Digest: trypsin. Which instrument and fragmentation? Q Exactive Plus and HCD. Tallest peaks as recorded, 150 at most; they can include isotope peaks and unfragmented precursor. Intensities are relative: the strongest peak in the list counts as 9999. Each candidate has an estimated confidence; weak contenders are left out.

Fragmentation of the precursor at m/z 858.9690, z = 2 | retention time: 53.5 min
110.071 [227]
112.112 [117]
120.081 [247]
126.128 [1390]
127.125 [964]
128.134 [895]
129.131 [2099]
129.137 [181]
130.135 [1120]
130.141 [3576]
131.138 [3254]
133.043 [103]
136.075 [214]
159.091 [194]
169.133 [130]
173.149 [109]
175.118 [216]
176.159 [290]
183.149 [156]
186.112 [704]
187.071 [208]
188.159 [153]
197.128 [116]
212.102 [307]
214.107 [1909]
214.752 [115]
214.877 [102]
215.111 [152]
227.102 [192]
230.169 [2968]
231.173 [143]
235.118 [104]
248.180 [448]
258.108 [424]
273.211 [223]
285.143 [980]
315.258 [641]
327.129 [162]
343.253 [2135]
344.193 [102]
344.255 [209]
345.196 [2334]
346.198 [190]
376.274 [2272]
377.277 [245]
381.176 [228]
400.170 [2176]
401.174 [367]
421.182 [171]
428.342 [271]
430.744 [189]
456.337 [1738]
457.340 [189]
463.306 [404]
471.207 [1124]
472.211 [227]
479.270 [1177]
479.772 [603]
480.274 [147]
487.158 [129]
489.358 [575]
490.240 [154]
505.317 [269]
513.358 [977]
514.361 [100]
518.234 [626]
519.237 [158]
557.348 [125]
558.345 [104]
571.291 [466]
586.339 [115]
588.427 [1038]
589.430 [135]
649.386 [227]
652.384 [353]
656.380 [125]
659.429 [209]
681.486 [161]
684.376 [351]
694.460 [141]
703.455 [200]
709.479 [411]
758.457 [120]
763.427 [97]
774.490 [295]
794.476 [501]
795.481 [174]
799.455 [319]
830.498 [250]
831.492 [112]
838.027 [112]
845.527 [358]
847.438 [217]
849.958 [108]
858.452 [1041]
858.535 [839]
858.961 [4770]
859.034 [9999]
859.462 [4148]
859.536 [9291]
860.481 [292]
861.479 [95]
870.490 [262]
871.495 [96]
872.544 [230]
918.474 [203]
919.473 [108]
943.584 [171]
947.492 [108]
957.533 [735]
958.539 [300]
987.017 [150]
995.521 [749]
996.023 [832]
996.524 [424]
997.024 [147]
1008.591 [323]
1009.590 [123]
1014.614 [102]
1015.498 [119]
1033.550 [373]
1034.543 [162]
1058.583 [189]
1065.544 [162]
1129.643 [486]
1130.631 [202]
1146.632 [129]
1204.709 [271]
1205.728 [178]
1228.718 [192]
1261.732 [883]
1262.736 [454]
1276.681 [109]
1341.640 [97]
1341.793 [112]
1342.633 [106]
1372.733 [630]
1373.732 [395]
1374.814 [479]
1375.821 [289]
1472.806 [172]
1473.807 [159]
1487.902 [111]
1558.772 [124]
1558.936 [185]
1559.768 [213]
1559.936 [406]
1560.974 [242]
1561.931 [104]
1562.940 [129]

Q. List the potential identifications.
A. (tmt)-DPEIYAFFEK(tmt), probability 99%

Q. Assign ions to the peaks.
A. 120.081 immonium F | 126.128 tag reporter | 127.125 tag reporter | 128.134 tag reporter | 129.131 tag reporter | 129.137 tag reporter | 130.135 tag reporter | 130.141 tag reporter | 131.138 tag reporter | 136.075 immonium Y | 230.169 intact tag | 231.173 intact tag 13C | 345.196 b1 | 346.198 b1 13C | 376.274 y1 | 377.277 y1 13C | 505.317 y2 | 571.291 b3 | 652.384 y3 | 656.380 a4 | 684.376 b4 | 799.455 y4 | 847.438 b5 | 849.958 parent-H2O++ | 858.961 parent++ | 859.462 parent++ 13C | 870.490 y5 | 871.495 y5 13C | 918.474 b6 | 919.473 b6 13C | 1033.550 y6 | 1065.544 b7 | 1146.632 y7 | 1372.733 y9 | 1373.732 y9 13C
Another precursor seems to contribute: (tmt)-LIGPVYAADVLK(tmt), 2+, precursor 859.04. Ions: 456.337 b2 | 489.358 y2 | 513.358 b3 | 588.427 y3 | 703.455 y4 | 709.479 b5 | 774.490 y5 | 845.527 y6 | 872.544 b6 | 943.584 b7 | 1008.591 y7 | 1014.614 b8 | 1129.643 b9 | 1204.709 y9 | 1228.718 b10 | 1261.732 y10 | 1341.793 b11 | 1374.814 y11